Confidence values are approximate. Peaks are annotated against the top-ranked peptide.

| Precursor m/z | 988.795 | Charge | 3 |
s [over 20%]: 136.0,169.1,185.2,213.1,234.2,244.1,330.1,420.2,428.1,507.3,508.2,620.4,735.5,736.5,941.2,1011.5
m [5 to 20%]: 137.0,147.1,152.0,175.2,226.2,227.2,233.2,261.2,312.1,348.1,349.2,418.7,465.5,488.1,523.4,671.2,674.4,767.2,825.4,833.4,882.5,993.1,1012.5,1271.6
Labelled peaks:
136.0,Y immonium
147.1,y1
175.2,y3 2+
185.2,a2
213.1,b2
234.2,y2
349.2,y3
420.2,y4
465.5,b9-H3PO4 2+
507.3,y5
620.4,y6
735.5,b7-H3PO4 or y13-H3PO4 2+
833.4,b7
882.5,y8
993.1,b18-H3PO4 2+
1011.5,y9
1012.5,y9 isotope
1271.6,y11
Best candidate: VLS[+79.9663]PLRSPPLLGSES[+79.9663]PYEDFLSADSK
Conf.: 0.55
Next best: VLSPLRS[+79.9663]PPLLGSES[+79.9663]PYEDFLSADSK (0.30); VLS[+79.9663]PLRSPPLLGS[+79.9663]ESPYEDFLSADSK (0.10)
The fragments leave the site open.
From protein: Microtubule-associated protein 1B (Map1b, P14873)
Location: 1389-1414
Species: Mus musculus
Observed mass: 2963.363 Da

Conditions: Species: Mus musculus. Analysis was carried out on Orbitrap Fusion Lumos. Expect fragment mass errors of up to 0.5 m/z.